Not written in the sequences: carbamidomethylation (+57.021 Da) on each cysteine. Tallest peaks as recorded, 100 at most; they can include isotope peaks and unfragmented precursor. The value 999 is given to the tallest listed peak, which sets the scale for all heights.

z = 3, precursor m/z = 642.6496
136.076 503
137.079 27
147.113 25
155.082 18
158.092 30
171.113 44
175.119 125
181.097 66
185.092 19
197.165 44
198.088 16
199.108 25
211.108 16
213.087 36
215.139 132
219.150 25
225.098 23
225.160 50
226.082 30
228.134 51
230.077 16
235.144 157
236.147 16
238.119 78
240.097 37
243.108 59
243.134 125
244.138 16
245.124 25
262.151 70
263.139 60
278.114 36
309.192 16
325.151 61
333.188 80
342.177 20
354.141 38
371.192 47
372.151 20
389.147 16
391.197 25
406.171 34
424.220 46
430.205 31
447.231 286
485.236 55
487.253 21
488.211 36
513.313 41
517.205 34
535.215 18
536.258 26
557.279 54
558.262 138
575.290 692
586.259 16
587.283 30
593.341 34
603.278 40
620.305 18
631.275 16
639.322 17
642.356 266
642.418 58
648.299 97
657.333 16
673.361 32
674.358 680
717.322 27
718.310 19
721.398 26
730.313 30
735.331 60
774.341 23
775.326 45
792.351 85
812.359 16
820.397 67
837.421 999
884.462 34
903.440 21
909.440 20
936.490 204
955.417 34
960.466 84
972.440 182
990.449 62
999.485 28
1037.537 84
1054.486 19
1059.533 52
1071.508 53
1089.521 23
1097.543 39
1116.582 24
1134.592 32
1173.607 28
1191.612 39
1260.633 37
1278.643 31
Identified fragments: 136.076: imm(Y), 137.079: imm(Y) iso1, 155.082: internal-GP, 158.092: y1-NH3, 171.113: internal-PT-CO, 175.119: y1, 181.097: internal-PT-H2O, 199.108: internal-PT, 215.139: a2, 228.134: internal-VQ, 235.144: internal-VY-CO, 236.147: internal-VY-CO iso1, 243.108: internal-QN, 243.134: b2, 244.138: b2 iso1, 245.124: y2-NH3, 262.151: y2, 263.139: internal-VY, 278.114: internal-NY, 333.188: y3, 342.177: internal-VQN, 354.141: internal-EQN-H2O, 371.192: b3, 372.151: internal-EQN, 391.197: internal-YVQ, 406.171: internal-QNY, 430.205: y4-NH3, 447.231: y4, 485.236: b4, 535.215: internal-EQNY, 557.279: y5-H2O, 558.262: y5-NH3, 575.290: y5, 620.305: a5, 631.275: b5-NH3, 648.299: b5, 657.333: y6-NH3, 674.358: y6, 717.322: b6-H2O, 718.310: b6-NH3, 735.331: b6, 774.341: b7-H2O, 775.326: b7-NH3, 792.351: b7, 820.397: y7-NH3, 837.421: y7, 936.490: y8, 972.440: b9-H2O, 990.449: b9, 1037.537: y9, 1071.508: b10-H2O, 1089.521: b10, 1116.582: y10-H2O, 1134.592: y10, 1173.607: y11-H2O, 1191.612: y11, 1260.633: y12-H2O, 1278.643: y12
Candidate peptides:
- IEQNYSGPTVYVQNASR, 99%
Formula: C83H128N24O29; Mass error: -0.5 ppm; Matched intensity: 79%; Bonds covered: 15 of 16; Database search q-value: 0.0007

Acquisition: Digestion was done with trypsin. Instrument of acquisition: Q Exactive. The software merged each recognised isotope cluster into one peak at charge 1.